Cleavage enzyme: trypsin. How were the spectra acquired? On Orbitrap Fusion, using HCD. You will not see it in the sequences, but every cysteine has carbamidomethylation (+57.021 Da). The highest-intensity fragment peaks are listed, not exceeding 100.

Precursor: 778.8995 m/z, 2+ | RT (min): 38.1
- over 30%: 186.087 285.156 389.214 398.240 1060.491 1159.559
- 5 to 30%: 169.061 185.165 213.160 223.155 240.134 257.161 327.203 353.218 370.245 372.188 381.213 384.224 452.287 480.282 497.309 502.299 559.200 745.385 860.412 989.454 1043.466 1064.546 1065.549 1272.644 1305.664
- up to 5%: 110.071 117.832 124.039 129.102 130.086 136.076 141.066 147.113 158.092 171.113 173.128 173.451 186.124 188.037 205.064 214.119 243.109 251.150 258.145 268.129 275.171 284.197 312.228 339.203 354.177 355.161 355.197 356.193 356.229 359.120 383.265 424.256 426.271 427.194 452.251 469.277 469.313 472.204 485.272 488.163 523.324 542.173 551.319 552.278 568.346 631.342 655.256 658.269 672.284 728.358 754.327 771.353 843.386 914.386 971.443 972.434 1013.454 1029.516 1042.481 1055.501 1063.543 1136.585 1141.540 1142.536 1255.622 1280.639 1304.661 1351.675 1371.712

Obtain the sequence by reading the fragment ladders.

The 2+ precursor ion, m/z 778.8995, has neutral mass 1555.784 Da.

y series, reading in from the C-terminus, initial value water plus a proton (19.018):
y1 147.113: +128.095 = K
y2 275.171: +128.058 = Q
y3 389.214: +114.043 = N
y4 502.299: +113.085 = L/I
y5 631.342: +129.043 = E
y6 745.385: +114.043 = N
y7 860.412: +115.027 = D
y8 989.454: +129.042 = E
y9 1060.491: +71.037 = A
y10 1159.559: +99.068 = V
y11 1272.644: +113.085 = L/I
y12 1371.712: +99.068 = V
MH+ minus the last y ion: 185.08 = a gap that fits A + N, or G + Q (order open)

From the N-terminus, the b series, with one proton (1.007) as its origin:
b2 186.087: +185.080 = a gap that fits A + N, or G + Q (order open)
b3 285.156: +99.069 = V
b4 398.240: +113.084 = L/I
b5 497.309: +99.069 = V
b6 568.346: +71.037 = A
b 1055.501: +487.155 = a gap, left open

Reading, N- to C-terminus: <185.080>VLVAEDNELNQK (unresolved stretches are given as masses). Read L as L or I.

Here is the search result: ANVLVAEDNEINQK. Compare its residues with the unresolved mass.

AN weighs 185.080, for the gap of 185.080.
Its calculated mass is 1555.784 Da, and the precursor gives 1555.784.

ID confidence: confident, 99%
Fragment ions: y1 (147.113) | y2 (275.171) | y3 (389.214) | y4 (502.299) | y5 (631.342) | y6 (745.385) | y7 (860.412) | y8 (989.454) | y9 (1060.491) | y10 (1159.559) | y11 (1272.644) | y12 (1371.712) | b2 (186.087) | b3 (285.156) | b4 (398.240) | b5 (497.309) | b6 (568.346) | b10 (1055.501) | y1-H2O (129.102) | y1-NH3 (130.086) | y2-NH3 (258.145) | y3-NH3 (372.188) | y4-NH3 (485.272) | y6-NH3 (728.358) | y7-NH3 (843.386) | y8-H2O (971.443) | y8-NH3 (972.434) | y9-H2O (1042.481) | y9-NH3 (1043.466) | y10-H2O (1141.540) | y10-NH3 (1142.536) | y11-NH3 (1255.622) | b2-NH3 (169.061) | b3-NH3 (268.129) | b4-NH3 (381.213) | b5-NH3 (480.282) | b6-NH3 (551.319) | a2 (158.092) | a3 (257.161) | a4 (370.245) | a5 (469.313) | int. VA (171.113) | int. VL-CO (185.165) | int. NV-CO (186.124) | int. VL (213.160) | int. NV (214.119) | int. NQ (243.109) | int. LVA (284.197) | int. VLV (312.228) | int. NVL (327.203) | int. INQ (356.193) | int. EDN (359.120) | int. VLVA (383.265) | int. NVLV (426.271) | int. DNEI (472.204) | int. EDNE (488.163)